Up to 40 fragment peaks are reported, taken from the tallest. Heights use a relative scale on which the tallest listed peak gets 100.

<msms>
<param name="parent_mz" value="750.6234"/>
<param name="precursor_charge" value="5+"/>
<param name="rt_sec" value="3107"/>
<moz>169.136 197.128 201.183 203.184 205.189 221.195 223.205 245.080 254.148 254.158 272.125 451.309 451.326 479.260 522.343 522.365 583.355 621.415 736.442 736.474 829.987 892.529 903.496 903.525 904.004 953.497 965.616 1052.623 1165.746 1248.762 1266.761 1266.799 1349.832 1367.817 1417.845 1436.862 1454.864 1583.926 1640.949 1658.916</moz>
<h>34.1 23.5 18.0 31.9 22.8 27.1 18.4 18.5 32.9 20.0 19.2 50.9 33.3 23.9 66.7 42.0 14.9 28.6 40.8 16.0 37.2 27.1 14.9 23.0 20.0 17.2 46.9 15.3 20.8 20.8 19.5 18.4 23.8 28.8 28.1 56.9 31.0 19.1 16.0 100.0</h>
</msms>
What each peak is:
197.128,int. PV
272.125,int. GVD
451.326,y1+
522.365,y2+
621.415,y3+
736.442,y4+
829.987,b10++
892.529,y6+
903.525,b11++
965.616,b3+
1165.746,b5+
1248.762,b6-H2O+
1266.799,b6+
1349.832,b7-H2O+
1367.817,b7+
1436.862,b8-H2O+
1454.864,b8+
1583.926,b9-H2O+
1640.949,b10-H2O+
Top candidate: (itraq8)-K(itraq8)LDSLTTSFGFPVGAATLVDEVGVDVAK(itraq8)
Assignment confidence: 0.90
Modifications: an iTRAQ 8-plex tag on the N-terminus, an iTRAQ 8-plex tag on K1 and an iTRAQ 8-plex tag on K28
Formula: C149[13C]21H278N39[15N]3O51
Monoisotopic mass: 3748.1067 Da
Cleavages seen: 12 of 27
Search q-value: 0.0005
Neutral mass: 3748.081 Da
Order not shown by the fragments: K1-D3, S4-L5, F9-G10, P12-V22, G23-V24

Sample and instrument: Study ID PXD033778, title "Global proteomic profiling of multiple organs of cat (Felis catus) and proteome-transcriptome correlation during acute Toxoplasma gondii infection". The sample was sourced from Felis catus. Recorded for this sample: time: 7 days post-infection. Proteins were cut into peptides with trypsin. Acquisition was done on TripleTOF 5600.